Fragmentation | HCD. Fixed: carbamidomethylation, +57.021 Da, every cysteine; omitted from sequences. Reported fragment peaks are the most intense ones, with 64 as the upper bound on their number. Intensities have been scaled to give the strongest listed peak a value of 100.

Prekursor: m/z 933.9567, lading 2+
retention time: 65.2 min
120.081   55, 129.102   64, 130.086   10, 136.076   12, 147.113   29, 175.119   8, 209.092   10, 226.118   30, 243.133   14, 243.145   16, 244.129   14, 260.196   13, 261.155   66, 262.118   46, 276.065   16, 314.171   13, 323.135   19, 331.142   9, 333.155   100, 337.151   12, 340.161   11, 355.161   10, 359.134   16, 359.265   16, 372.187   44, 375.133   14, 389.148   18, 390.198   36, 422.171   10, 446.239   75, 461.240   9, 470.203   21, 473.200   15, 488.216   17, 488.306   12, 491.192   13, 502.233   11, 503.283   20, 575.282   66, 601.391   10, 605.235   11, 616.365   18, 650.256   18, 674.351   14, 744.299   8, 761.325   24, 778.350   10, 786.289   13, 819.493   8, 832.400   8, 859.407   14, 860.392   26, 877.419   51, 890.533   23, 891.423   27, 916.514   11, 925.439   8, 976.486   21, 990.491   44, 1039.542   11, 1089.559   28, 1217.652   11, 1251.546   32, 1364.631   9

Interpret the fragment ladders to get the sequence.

A neutral mass of 1865.899 Da follows from the precursor at m/z 933.9567 with charge 2+.

Beginning at water plus a proton (19.018), read the y ions from the C-terminus:
y1 147.113: +128.095 = K
y2 261.155: +114.042 = N
y3 390.198: +129.043 = E
y4 503.283: +113.085 = L/I
y5 616.365: +113.082 = L/I
y7 891.423: +275.058 = a gap that could be C(+57.02) + D
y8 990.491: +99.068 = V
y9 1089.559: +99.068 = V
y10 1217.652: +128.093 = K
MH+ - last y ion: 649.25 = an unread stretch

b ions in order from the N-terminus, measured from a proton (1.007):
b ion 422.171: +421.164 = an unread stretch
b ion 650.256: +228.085 = a gap that could be M + P, or N + N
b ion 778.350: +128.094 = K
b ion 877.419: +99.069 = V
b ion 976.486: +99.067 = V
b ion 1251.546: +275.060 = a gap that could be C(+57.02) + D
b ion 1364.631: +113.085 = L/I

Together the steps give <gap 421.164><gap 228.085>KVV<gap 275.060>LLENK, with each open stretch written as its mass. L stands for leucine or isoleucine, which have the same mass.

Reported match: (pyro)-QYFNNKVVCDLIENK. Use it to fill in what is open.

The gap of 421.164 is (pyro)-QYF, calculated 421.164.
The gap of 228.085 is NN, calculated 228.086.
The gap of 275.060 is C(cam)D, calculated 275.058.
The peptide's calculated mass is 1865.898 Da.

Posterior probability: 0.99
Fragment matches: immonium F at 120.081, y1-18 at 129.102, y1-17 at 130.086, immonium Y at 136.076, y1 at 147.113, internal IE at 243.133, y2-18 at 243.145, y2-17 at 244.129, y2 at 261.155, internal FN at 262.118, internal CD at 276.065, y3-18 at 372.187, internal VCD at 375.133, internal CDL at 389.148, y3 at 390.198, b3 at 422.171, internal VCDL at 488.216, internal CDLI at 502.233, y4 at 503.283, y5 at 616.365, b5 at 650.256, b6-17 at 761.325, b6 at 778.350, b7-18 at 859.407, b7-17 at 860.392, b7 at 877.419, y7 at 891.423, precursor-17^2 at 925.439, b8 at 976.486, y8 at 990.491, y9 at 1089.559, y10 at 1217.652, b10 at 1251.546, b11 at 1364.631